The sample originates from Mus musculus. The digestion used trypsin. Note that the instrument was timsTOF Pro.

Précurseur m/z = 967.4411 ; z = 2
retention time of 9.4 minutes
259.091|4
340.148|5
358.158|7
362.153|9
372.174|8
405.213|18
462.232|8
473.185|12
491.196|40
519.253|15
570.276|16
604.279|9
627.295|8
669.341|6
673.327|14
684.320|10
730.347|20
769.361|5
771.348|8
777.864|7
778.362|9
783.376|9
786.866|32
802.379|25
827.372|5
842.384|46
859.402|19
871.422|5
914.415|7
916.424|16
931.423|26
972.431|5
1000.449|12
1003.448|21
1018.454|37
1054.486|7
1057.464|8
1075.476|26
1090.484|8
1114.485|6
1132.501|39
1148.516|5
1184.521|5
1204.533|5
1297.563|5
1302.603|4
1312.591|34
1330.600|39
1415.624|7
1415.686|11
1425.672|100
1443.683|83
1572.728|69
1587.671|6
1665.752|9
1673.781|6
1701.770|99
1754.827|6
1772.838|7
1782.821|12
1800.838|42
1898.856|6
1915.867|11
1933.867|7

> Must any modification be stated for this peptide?
Nope.

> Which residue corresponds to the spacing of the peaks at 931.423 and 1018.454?
Delta = 87.031; match: serine (S) (residue mass 87.032).

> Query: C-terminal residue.
D = aspartate.

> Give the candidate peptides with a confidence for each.
LYQGGPGGGGSSGGPTIEEVD
Confidence: 99%

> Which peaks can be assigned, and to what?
{"259.091": "internal EE", "340.148": "internal EEV-H2O", "358.158": "internal EEV", "362.153": "y3", "372.174": "internal IEE", "405.213": "b3", "462.232": "b4", "473.185": "y4-H2O", "491.196": "y4", "519.253": "b5", "570.276": "internal PTIEE", "604.279": "y5", "669.341": "internal PTIEEV", "673.327": "b7", "730.347": "b8", "769.361": "b9-H2O", "802.379": "y7", "827.372": "b10-NH3", "859.402": "y8", "916.424": "y9", "931.423": "b11", "1000.449": "b12-H2O", "1003.448": "y10", "1018.454": "b12", "1057.464": "b13-H2O", "1075.476": "b13", "1090.484": "y11", "1114.485": "b14-H2O", "1132.501": "b14", "1204.533": "y13", "1302.603": "a16", "1312.591": "b16-H2O", "1330.600": "b16", "1415.624": "y16", "1415.686": "a17", "1425.672": "b17-H2O", "1443.683": "b17", "1572.728": "b18", "1673.781": "a19", "1701.770": "b19", "1772.838": "a20", "1782.821": "b20-H2O", "1800.838": "b20", "1933.867": "prec"}